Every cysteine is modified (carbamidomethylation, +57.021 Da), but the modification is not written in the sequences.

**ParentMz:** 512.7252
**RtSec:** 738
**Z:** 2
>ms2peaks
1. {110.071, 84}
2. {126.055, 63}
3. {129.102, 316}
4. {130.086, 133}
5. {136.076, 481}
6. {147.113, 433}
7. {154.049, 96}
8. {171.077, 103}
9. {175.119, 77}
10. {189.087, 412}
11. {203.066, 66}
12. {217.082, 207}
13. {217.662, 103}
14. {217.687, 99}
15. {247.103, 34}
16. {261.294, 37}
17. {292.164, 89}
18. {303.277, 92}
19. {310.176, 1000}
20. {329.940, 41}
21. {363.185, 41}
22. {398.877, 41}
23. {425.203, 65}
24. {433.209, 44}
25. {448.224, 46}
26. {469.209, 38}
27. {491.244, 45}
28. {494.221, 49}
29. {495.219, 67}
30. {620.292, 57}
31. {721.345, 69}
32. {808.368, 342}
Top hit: SESTEQSEK
Posterior probability: 0.99
Modified residues: none
Calculated mass: 1023.4356 Da
Precursor error: +0.2 ppm
Explained intensity: 43%
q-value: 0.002
Protein match: Atlastin-1 (ATL1, Q8WXF7)
Position in protein: 547-555
Observed mass: 1023.436 Da
Ions assigned:
y1-H2O: 129.102
y1-NH3: 130.086
y1: 147.113
a2: 189.087
b2: 217.082
y3: 363.185
y8 2+: 469.209
y4: 491.244
y5: 620.292
y6: 721.345
y7: 808.368

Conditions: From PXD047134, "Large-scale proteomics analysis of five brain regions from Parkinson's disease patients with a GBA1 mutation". This sample is of Homo sapiens origin. The sample: material: brain tissue; clinical group: idiopathic Parkinson's disease. Proteins were subjected to digestion with trypsin. Spectra were recorded on Q Exactive HF using HCD fragmentation.